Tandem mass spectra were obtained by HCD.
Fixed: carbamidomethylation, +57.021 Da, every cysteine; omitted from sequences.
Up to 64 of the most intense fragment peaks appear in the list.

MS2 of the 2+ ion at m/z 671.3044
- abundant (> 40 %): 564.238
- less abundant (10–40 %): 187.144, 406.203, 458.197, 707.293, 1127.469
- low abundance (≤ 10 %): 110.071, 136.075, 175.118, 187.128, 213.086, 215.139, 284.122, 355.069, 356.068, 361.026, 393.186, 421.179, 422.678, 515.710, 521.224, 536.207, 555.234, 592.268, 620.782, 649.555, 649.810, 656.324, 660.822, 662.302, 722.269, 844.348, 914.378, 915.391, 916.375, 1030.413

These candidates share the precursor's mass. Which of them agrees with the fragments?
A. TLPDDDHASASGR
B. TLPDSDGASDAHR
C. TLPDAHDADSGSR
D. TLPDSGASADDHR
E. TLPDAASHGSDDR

It's C: TLPDAHDADSGSR. Matched b and y ions: 9 for A, 9 for B, 15 for C, 9 for D and 12 for E.

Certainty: firm, 99%
Explained peaks: y11++ (564.238), a2 (187.144), y11 (1127.469), y9++ (458.197), y7 (707.293), y4 (406.203), y8 (844.348), y9 (915.391), y6 (592.268), y11-H2O++ (555.234), b2 (215.139), internal PD (213.086), y10 (1030.413), internal PDAHD (536.207), y10++ (515.710), y8++ (422.678), internal PDA (284.122), y12++ (620.782), internal PDAH (421.179), precursor-H2O++ (662.302), y1 (175.118), y5 (521.224), imm H (110.071)